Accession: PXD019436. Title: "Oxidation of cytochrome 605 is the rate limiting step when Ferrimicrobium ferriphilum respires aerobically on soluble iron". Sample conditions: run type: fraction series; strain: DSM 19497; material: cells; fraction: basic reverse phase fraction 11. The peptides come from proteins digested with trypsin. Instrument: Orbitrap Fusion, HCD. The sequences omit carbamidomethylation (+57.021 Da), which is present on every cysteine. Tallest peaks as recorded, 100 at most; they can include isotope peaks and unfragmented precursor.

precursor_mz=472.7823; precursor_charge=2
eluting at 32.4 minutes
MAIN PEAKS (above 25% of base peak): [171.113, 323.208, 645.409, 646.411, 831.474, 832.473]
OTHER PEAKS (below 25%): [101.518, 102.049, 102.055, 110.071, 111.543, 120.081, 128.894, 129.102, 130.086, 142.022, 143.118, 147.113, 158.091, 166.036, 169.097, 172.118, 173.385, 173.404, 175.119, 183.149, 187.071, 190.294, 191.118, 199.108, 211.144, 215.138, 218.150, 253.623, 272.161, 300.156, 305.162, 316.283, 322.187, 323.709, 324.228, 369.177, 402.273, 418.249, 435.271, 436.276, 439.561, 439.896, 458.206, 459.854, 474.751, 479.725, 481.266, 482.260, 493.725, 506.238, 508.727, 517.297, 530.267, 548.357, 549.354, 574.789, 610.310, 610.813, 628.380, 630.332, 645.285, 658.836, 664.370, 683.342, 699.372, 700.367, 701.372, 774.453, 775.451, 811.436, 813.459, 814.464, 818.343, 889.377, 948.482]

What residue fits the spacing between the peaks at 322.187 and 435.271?
The two peaks differ by 113.084; this matches leucine or isoleucine (L/I), residue mass 113.084.

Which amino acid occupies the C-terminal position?
Arginine, i.e. R.

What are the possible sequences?
IGEPILFR - 99%

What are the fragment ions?
E immonium (102.055) | F immonium (120.081) | a2 (143.118) | y1-17 (158.091) | b2 (171.113) | b2 13C (172.118) | y1 (175.119) | int PI-28 (183.149) | int GE (187.071) | int PI (211.144) | a3 (272.161) | b3 (300.156) | y2-17 (305.162) | y2 (322.187) | y5^2+ (323.208) | y5^2+ 13C (323.709) | int PIL (324.228) | y3-17 (418.249) | y3 (435.271) | y3 13C (436.276) | y4 (548.357) | y5-17 (628.380) | y5 (645.409) | y5 13C (646.411) | y6 (774.453) | y6 13C (775.451) | y7-18 (813.459) | y7-18 13C (814.464) | y7 (831.474) | y7 13C (832.473)

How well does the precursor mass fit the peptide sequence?
m/z calculated: 472.7818. Resulting error: +1.0 ppm.